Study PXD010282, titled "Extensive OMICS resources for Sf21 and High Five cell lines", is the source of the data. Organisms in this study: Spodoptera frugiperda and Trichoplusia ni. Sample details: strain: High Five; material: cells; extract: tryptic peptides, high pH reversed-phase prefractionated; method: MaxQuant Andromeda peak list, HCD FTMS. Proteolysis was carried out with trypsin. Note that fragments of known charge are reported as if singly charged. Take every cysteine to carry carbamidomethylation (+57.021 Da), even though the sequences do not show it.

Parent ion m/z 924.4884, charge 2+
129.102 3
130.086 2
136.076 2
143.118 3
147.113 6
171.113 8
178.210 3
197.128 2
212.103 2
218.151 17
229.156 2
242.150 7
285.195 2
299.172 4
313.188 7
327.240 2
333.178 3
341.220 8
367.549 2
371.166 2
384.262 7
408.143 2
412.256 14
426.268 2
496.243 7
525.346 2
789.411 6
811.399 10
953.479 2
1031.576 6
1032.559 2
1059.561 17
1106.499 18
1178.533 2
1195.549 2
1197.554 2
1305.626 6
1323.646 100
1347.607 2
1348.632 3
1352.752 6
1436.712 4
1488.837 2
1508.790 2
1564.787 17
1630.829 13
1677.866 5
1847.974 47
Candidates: no reliable match
Neutral mass: 1846.962 Da